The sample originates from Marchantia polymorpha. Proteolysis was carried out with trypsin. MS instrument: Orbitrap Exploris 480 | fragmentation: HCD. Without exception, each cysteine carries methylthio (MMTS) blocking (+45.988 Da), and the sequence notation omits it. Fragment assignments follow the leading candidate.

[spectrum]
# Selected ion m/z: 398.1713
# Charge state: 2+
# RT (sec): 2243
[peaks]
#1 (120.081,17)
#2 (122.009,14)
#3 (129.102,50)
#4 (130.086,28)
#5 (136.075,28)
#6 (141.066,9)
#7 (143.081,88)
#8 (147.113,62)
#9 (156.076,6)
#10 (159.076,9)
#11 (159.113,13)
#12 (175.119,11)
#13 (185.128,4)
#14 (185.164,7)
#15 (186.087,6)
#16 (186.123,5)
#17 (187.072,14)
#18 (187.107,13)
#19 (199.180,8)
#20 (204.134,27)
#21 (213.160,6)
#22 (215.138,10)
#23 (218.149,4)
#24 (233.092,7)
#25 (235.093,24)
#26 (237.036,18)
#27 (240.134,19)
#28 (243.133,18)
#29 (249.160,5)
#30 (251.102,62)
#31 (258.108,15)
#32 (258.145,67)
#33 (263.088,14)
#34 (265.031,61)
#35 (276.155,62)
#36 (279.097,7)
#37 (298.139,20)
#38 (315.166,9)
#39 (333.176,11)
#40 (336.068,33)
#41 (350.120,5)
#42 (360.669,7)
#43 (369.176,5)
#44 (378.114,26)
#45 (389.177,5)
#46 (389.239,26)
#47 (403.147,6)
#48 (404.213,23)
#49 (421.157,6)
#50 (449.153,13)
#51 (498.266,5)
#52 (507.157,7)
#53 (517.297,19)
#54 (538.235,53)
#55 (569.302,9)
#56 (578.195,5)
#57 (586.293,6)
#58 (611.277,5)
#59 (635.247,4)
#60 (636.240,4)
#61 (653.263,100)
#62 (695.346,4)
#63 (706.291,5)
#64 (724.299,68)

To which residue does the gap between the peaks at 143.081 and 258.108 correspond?
The residue mass of aspartate (D) is 115.027, which matches the gap of 115.027.

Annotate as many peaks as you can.
y5 653.263; b2 143.081; y6 724.299; y2-H2O 258.145; y1 147.113; y2 276.155; internal-DC 265.031; y4 538.235; y1-H2O 129.102; internal-ADC 336.068; y1-NH3 130.086; internal-DCL 378.114; y3 389.239; internal-CL-CO 235.093; internal-LE 243.133; internal-DC-CO 237.036; b3 258.108; internal-CL 263.088; internal-AD 187.072; internal-ADCL 449.153; internal-LE-CO 215.138; internal-AD-CO 159.076; internal-DCLE 507.157; y6-H2O 706.291; y5-H2O 635.247; y5-NH3 636.240

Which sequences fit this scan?
AADCLEK - 0.99

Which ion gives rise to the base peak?
Ion y5 is the peak at m/z 653.263: the last 5 residues (DCLEK), charge 1+.